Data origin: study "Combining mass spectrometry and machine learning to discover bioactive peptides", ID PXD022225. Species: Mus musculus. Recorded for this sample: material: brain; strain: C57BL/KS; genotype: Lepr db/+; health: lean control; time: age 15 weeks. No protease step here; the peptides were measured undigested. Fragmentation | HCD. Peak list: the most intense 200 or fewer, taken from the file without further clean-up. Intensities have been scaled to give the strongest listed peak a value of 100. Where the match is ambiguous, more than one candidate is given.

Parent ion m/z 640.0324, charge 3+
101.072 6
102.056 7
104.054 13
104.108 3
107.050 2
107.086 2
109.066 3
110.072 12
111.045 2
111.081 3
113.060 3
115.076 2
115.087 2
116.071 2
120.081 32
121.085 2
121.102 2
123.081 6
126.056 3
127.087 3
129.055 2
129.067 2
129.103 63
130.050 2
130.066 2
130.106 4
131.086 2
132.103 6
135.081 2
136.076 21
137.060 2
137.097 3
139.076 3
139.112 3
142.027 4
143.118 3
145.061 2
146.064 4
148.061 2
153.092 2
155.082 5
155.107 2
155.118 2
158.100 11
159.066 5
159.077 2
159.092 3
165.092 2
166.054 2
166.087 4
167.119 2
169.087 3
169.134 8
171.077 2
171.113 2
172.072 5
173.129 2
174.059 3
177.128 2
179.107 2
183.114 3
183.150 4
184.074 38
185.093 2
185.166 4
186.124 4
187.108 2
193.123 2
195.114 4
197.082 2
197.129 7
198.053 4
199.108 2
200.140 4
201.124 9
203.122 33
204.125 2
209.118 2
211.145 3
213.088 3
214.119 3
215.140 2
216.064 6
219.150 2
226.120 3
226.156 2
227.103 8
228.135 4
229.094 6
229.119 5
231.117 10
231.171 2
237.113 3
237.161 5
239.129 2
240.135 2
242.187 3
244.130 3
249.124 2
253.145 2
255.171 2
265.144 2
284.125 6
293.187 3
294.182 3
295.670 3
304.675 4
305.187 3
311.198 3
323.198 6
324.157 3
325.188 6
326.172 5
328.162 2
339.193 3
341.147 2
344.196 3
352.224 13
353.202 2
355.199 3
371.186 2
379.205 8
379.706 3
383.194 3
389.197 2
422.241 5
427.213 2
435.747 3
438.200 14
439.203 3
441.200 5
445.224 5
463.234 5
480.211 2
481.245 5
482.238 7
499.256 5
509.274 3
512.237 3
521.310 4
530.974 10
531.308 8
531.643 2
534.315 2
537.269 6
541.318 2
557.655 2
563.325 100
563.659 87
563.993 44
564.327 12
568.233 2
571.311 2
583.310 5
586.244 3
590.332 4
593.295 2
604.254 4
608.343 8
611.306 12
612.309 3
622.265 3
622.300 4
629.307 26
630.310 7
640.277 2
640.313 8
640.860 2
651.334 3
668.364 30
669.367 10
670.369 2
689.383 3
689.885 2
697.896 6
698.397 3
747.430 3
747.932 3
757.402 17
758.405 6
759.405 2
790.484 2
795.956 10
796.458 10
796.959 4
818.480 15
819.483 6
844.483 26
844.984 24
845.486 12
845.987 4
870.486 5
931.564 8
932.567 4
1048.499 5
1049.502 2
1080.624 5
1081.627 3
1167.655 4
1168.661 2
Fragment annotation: {"482.238": "y4", "629.307": "y5 +F", "757.402": "y6 +K", "379.205": "y6^2", "870.486": "y7 +I", "435.747": "y7^2", "1080.624": "y9 +PL", "1167.655": "y10 +S", "697.896": "y12^2 +QV", "795.956": "y14^2 +PV", "530.974": "y14^3", "844.483": "y15^2 +P", "563.325": "y15^3", "231.117": "b2 +MV", "747.430": "b14^2", "689.383": "y12-NH3^2", "203.122": "a2", "294.182": "int. VPP", "325.188": "int. PVQ", "422.241": "int. PPVQ", "521.310": "int. PPVQV", "608.343": "int. PPVQVS", "101.072": "imm(Q)", "104.054": "imm(M)", "120.081": "imm(F)", "136.076": "imm(Y)", "121.085": "imm(F) iso1", "204.125": "a2 iso1", "379.706": "y6^2 iso1", "531.308": "y14^3 iso1", "531.643": "y14^3 iso2", "563.659": "y15^3 iso1", "563.993": "y15^3 iso2", "564.327": "y15^3 iso3", "630.310": "y5 iso1", "689.885": "y12-NH3^2 iso1", "698.397": "y12^2 iso1", "747.932": "b14^2 iso1", "758.405": "y6 iso1", "759.405": "y6 iso2", "796.458": "y14^2 iso1", "796.959": "y14^2 iso2", "844.984": "y15^2 iso1", "845.486": "y15^2 iso2", "845.987": "y15^2 iso3", "1081.627": "y9 iso1", "1168.661": "y10 iso1"}
Putative peptide: MVPPVQVSPLIKFGRYS [0.99]
Modified residues: none | Formula: C90H144N22O22S | Precursor mass error: +10.8 ppm | Matched intensity: 47% | Bonds covered: 10 of 16 | Protein match: ATP synthase F(0) complex subunit e, mitochondrial (Atp5me, Q06185) | Residues: 1-17 | Species: Mus musculus | Neutral mass: 1917.075 Da